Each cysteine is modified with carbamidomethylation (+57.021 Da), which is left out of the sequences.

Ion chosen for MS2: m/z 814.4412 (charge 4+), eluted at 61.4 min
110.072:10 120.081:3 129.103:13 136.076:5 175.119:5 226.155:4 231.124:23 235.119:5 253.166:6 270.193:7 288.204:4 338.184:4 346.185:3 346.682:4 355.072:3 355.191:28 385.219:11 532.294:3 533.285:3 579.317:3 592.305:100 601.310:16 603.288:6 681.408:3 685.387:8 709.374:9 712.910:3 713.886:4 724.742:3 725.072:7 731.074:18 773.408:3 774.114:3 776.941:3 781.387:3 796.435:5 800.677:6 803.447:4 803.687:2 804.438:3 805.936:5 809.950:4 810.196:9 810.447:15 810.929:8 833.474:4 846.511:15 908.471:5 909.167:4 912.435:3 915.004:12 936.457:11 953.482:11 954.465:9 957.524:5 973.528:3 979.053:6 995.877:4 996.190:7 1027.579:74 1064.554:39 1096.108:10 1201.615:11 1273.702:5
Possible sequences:
#1 LRDFPGSYKHPKYLELILLFDQSRYR (confidence 0.99)
PTMs: none | Chemical formula: C153H232N40O39 | Calculated mass: 3253.7400 Da | Bond coverage: 12 of 25 | Taxon: Homo sapiens | Stretches of unproven order: L1-R2, P5-Y8, L14-D21, Q22-R24
Annotated peaks: 592.305 -> b10-H2O++, 1027.579 -> y16++, 1064.554 -> b9, 355.191 -> y5++, 731.074 -> y17+++, 601.310 -> b10++, 810.447 -> parent-NH3++++ M+1, 915.004 -> y14++, 1201.615 -> b10, 385.219 -> b3, 936.457 -> b8, 1096.108 -> y17++, 110.072 -> imm(H), 810.196 -> parent-NH3++++, 709.374 -> y5, 685.387 -> y16+++, 270.193 -> b2, 979.053 -> y15++, 253.166 -> b2-NH3, 136.076 -> imm(Y), 1273.702 -> b21++, 908.471 -> a8, 175.119 -> y1, 957.524 -> y23+++, 235.119 -> internal-HP, 809.950 -> parent-H2O++++, 346.682 -> y5-NH3++, 713.886 -> b12++, 226.155 -> internal-PK, 338.184 -> y2, 833.474 -> y13++, 346.185 -> y5-H2O++, 532.294 -> b4, 120.081 -> imm(F)

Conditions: Material from Homo sapiens was analysed. Peptides were generated by digestion with trypsin. These are HCD spectra.